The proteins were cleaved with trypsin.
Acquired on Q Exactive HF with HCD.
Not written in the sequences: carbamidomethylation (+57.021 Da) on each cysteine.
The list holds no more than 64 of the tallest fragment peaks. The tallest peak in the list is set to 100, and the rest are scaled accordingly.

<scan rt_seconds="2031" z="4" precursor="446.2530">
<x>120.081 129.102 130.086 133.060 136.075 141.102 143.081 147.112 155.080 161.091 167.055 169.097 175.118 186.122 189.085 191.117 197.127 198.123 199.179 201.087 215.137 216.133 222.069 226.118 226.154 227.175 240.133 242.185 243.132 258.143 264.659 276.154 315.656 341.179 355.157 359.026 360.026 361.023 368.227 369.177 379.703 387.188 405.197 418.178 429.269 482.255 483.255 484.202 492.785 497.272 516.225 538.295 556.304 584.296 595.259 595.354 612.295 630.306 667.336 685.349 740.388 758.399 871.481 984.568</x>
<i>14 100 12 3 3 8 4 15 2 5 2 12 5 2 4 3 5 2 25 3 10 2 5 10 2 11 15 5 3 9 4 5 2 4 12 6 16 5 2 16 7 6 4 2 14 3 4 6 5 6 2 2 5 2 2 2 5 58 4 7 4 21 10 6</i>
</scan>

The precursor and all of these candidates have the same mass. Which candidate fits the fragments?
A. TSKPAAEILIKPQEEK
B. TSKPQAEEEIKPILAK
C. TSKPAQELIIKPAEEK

(A)
The b and y ions that match come to 13 for A, 2 for B and 4 for C.

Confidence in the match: very strong, 99%
Peak labels: {"y1": 147.112, "y2": 276.154, "y3": 405.197, "y5": 630.306, "y5 2+": 315.656, "y6": 758.399, "y6 2+": 379.703, "y7": 871.481, "y8": 984.568, "y8 2+": 492.785, "b2": 189.085, "b6": 556.304, "b7": 685.349, "y1-H2O": 129.102, "y1-NH3": 130.086, "y2-H2O": 258.143, "y3-H2O": 387.188, "y4-NH3": 516.225, "y5-H2O": 612.295, "y6-H2O": 740.388, "b6-H2O": 538.295, "b7-H2O": 667.336, "a2": 161.091, "internal PAA": 240.133, "internal PQE": 355.157, "internal KPAA": 368.227, "internal PAAE": 369.177, "internal PAAEI": 482.255, "internal KPQE": 483.255, "internal PQEE": 484.202}